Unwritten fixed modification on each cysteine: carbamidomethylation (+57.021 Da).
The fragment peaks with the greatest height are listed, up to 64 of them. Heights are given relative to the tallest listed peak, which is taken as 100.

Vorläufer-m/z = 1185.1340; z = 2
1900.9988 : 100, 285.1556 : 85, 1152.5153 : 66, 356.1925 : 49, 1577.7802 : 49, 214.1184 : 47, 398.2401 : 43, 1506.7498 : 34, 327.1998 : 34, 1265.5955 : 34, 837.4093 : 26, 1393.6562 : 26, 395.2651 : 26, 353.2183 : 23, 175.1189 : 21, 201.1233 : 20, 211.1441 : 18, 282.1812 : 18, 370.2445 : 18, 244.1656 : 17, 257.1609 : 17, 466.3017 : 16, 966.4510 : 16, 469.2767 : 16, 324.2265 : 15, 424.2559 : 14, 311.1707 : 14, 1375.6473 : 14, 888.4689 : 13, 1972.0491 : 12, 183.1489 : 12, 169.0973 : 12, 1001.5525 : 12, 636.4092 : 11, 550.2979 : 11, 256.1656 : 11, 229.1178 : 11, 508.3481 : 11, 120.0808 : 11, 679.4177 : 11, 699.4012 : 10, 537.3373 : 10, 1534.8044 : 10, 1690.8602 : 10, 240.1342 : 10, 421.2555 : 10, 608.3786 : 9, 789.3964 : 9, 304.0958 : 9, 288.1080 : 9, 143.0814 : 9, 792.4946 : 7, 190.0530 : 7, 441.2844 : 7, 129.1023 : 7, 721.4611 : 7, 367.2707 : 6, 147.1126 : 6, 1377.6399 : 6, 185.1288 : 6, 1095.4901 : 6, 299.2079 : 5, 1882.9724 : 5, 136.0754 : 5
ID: AAAAIAPLLALQIGEEGTEEFVR (prob. 0.50); else AAAALAPLLALQIGEEGTEEFVR (prob. 0.50)
The sequence fits with Ile and with Leu.
Matched peaks under the best match:
120.0808  F immonium
143.0814  b2
169.0973  internal AP
175.1189  y1
183.1489  internal PL-CO
185.1288  internal AI
211.1441  internal PL
214.1184  b3
256.1656  internal AAI
257.1609  y2-NH3
282.1812  internal IAP
285.1556  b4
324.2265  internal PLL
327.1998  internal AAAI
353.2183  internal AIAP
370.2445  a5
395.2651  internal IAPL
398.2401  b5
421.2555  y3
441.2844  a6
469.2767  b6
508.3481  internal PLLAL
550.2979  y4
636.4092  internal PLLALQ
679.4177  b8
789.3964  y14++
792.4946  b9
837.4093  y7
966.4510  y8
1095.4901  y9
1152.5153  y10
1265.5955  y11
1375.6473  y12-H2O
1393.6562  y12
1506.7498  y13
1577.7802  y14
1690.8602  y15
1900.9988  y17
1972.0491  y18

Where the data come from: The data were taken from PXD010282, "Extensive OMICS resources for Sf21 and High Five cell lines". Organisms in this study: Spodoptera frugiperda and Trichoplusia ni. Experimental condition: strain: Sf21; material: cells; extract: tryptic peptides, high pH reversed-phase prefractionated; method: MaxQuant Andromeda peak list, HCD FTMS. Protease: trypsin. Note that fragments of known charge are reported as if singly charged.